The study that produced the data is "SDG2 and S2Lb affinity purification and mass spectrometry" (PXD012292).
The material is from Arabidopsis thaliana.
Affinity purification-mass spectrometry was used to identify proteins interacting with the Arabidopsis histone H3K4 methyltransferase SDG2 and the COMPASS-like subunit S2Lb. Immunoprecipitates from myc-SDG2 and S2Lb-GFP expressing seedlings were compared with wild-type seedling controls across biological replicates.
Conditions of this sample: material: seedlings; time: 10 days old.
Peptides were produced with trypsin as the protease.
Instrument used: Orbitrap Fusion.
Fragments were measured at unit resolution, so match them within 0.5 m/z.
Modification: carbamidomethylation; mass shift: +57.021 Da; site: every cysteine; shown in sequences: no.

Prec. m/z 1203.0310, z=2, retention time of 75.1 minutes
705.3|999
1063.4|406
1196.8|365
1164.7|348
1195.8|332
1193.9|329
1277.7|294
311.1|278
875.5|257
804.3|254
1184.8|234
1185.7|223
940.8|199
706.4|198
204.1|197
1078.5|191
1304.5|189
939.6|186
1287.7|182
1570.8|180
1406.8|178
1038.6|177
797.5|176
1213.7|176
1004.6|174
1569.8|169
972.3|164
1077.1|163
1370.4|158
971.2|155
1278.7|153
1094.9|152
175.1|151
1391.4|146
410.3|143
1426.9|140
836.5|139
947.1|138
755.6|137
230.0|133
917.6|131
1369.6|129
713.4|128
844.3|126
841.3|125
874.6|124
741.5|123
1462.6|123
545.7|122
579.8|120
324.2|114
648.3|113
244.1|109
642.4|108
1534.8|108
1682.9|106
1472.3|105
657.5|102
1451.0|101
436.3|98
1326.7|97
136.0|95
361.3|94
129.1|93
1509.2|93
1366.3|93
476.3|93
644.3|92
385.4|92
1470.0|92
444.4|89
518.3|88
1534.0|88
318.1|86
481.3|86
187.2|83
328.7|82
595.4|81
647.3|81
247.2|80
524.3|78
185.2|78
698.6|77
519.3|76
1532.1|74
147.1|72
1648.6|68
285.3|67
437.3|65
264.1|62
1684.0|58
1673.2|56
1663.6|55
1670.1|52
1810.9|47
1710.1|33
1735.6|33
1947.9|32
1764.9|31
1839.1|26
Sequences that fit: {"YM[Oxidation]VANQLYELCEAVGPDCTR": "99%"}
PTMs: oxidation on M2; Calculated mass: 2404.0498 Da; Backbone bonds with an ion: 16 of 19; Precursor neutral mass: 2404.047 Da; Order not fixed by the main ion series: Y1-M2, P16-D17, C18-T19
Peak annotations:
m/z 175.1: y1
m/z 311.1: b2
m/z 410.3: b3
m/z 436.3: y3
m/z 481.3: b4
m/z 595.4: b5
m/z 648.3: y5
m/z 705.3: y6
m/z 804.3: y7
m/z 836.5: b7
m/z 875.5: y8
m/z 1004.6: y9
m/z 1164.7: y10
m/z 1193.9: precursor-H2O 2+
m/z 1277.7: y11
m/z 1278.7: y11 13C
m/z 1406.8: y12
m/z 1569.8: y13
m/z 1570.8: y13 13C
m/z 1682.9: y14
m/z 1684.0: y14 13C
m/z 1810.9: y15